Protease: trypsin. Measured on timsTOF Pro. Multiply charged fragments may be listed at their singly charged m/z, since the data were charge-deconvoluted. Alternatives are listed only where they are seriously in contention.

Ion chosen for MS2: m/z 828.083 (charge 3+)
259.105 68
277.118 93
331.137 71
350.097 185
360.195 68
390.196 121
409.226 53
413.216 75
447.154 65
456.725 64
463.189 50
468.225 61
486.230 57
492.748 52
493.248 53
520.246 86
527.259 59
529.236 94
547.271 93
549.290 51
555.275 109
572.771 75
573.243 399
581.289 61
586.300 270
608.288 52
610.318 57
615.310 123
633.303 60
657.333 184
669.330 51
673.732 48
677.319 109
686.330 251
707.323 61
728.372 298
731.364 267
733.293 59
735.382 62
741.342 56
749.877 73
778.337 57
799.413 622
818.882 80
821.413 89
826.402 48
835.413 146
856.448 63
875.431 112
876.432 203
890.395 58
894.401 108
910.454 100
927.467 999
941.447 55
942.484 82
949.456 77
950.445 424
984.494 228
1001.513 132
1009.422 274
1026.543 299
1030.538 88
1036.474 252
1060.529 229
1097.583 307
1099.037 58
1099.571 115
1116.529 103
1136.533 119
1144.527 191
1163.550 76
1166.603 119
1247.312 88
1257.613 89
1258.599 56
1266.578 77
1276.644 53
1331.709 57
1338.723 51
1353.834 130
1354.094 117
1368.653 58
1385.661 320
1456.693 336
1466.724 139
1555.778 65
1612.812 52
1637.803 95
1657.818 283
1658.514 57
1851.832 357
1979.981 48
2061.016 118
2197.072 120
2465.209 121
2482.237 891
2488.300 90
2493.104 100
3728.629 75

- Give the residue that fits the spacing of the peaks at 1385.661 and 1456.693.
  The residue matching the gap of 71.032 is alanine (A), residue mass 71.037.

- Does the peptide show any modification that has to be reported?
  Yes. To report: carbamidomethylation on C11 and carbamidomethylation on C19.

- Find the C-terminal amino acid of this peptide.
  K, lysine.

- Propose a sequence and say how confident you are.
  TALHYAAAQGC[Carbamidomethyl]LQAVQILC[Carbamidomethyl]EHK (99%)

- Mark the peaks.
  y3 +EHK (413.216), y4 +C[Carbamidomethyl] (573.243), y5 +L (686.330), y8 +VQI (1026.543), y9 +A (1097.583), y9(2+) (549.290), y11 +LQ (1338.723), y12(2+) +C[Carbamidomethyl] (749.877), y19 (2197.072), y19(2+) (1099.037), b5 (586.300), b6 +A (657.333), b7 +A (728.372), b8 +A (799.413), b9 +Q (927.467), b10 +G (984.494), b10(2+) (492.748), b11 +C[Carbamidomethyl] (1144.527), b11(2+) (572.771), b12 +L (1257.613), b13 +Q (1385.661), b14 +A (1456.693), b15 +V (1555.778), b9-NH3 (910.454), b13-NH3 (1368.653), a11 (1116.529), prec (2482.237), b10(2+)+i (493.248)

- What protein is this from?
  Ankycorbin (RAI14, Q9P0K7), residues 121 to 142.